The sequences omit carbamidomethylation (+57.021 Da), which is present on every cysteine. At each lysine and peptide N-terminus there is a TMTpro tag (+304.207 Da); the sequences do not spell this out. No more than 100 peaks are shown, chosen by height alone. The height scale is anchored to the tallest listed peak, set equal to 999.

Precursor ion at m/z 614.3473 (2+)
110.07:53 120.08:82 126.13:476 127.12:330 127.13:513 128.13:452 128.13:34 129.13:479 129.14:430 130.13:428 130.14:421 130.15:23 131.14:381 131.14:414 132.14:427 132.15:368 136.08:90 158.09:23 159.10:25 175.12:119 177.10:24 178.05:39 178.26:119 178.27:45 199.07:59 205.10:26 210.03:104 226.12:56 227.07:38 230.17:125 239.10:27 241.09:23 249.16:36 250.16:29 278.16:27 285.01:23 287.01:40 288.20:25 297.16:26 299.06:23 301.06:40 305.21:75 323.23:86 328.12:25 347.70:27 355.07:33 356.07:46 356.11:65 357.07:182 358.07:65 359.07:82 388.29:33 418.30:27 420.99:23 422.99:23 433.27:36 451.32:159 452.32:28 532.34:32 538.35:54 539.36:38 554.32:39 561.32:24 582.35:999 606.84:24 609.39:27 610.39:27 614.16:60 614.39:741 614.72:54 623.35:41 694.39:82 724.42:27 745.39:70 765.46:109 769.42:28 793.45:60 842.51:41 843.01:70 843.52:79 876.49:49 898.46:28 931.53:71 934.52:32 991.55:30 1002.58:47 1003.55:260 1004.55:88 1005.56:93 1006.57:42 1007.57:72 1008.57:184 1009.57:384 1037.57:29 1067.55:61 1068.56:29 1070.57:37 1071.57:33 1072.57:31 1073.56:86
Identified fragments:
mz,ion
175.12,y1
288.20,y2
623.35,b3
694.39,b4
793.45,b5
158.09,y1-NH3
876.49,b6-CH4SO
765.46,a5
582.35,parent-CH4SO++
120.08,Imm-F
305.21,intact tag
126.13,reporter
127.12,reporter
127.13,reporter
128.13,reporter
128.13,reporter
129.13,reporter
129.14,reporter
130.13,reporter
130.14,reporter
130.15,reporter
131.14,reporter
131.14,reporter
132.14,reporter
132.15,reporter
Likeliest peptide: GFNAVM[+15.9949]IR, 90%
Calculated monoisotopic mass: 1226.6766 Da | Error: +2.8 ppm | Explained intensity: 57% | Cleavages seen: 5 of 7

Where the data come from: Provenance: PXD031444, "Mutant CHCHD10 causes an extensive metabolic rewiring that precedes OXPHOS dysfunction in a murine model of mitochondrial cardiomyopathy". The biological material was derived from Mus musculus. The sample: material: heart. The protease here was trypsin. Fragmentation was carried out by HCD, with Orbitrap Fusion Lumos as the instrument.